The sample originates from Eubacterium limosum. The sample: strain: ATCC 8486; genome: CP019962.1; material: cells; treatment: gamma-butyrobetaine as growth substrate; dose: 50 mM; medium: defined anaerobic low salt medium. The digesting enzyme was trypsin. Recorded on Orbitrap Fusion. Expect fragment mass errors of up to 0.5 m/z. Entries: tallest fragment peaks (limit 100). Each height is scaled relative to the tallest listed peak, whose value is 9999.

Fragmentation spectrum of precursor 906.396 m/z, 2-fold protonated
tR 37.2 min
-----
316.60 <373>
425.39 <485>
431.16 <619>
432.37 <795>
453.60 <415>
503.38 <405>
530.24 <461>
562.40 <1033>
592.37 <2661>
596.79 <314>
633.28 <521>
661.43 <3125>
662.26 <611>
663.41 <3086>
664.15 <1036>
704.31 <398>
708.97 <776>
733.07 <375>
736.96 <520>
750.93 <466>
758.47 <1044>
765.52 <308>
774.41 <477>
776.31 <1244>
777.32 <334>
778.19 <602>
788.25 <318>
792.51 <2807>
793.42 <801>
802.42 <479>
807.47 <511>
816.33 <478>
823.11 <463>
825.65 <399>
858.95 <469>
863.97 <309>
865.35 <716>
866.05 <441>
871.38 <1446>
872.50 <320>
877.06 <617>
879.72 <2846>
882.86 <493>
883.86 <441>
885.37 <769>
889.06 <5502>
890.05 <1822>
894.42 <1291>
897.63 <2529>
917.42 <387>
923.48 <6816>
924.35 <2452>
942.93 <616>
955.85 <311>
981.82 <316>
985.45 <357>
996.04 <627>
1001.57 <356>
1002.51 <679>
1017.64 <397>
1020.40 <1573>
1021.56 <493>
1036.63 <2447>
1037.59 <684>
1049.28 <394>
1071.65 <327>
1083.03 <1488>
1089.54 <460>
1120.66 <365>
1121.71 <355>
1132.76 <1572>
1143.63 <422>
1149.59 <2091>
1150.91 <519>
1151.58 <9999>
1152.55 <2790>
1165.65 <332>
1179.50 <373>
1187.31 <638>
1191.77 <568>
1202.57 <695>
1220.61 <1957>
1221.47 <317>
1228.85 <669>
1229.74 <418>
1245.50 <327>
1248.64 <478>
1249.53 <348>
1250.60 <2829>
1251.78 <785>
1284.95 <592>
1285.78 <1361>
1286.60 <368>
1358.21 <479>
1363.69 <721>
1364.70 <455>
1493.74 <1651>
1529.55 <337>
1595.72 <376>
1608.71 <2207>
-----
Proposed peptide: MDSDLVDIMEAC(cam)IDGK - 99%
Modified residues: carbamidomethylation on C12
Species: Eubacterium limosum
Residues the ladder does not order: M1-L5, G15-K16
Marked peaks: 432.37 is y4 | 592.37 is y5 | 663.41 is y6 | 792.51 is y7 | 923.48 is y8 | 1036.63 is y9 | 1151.58 is y10 | 1250.60 is y11 | 562.40 is b5 | 661.43 is b6 | 776.31 is b7 | 1020.40 is b9 | 1149.59 is b10 | 1220.61 is b11 | 1493.74 is b13 | 1608.71 is b14 | 431.16 is b4-H2O | 758.47 is b7-H2O | 871.38 is b8-H2O | 1002.51 is b9-H2O | 1202.57 is b11-H2O | 633.28 is a6 | 897.63 is precursor-H2O(2+) | 662.26 is b6 M+1 | 777.32 is b7 M+1 | 793.42 is y7 M+1 | 872.50 is b8-H2O M+1 | 924.35 is y8 M+1 | 1021.56 is b9 M+1 | 1037.59 is y9 M+1 | 1152.55 is y10 M+1 | 1221.47 is b11 M+1 | 1251.78 is y11 M+1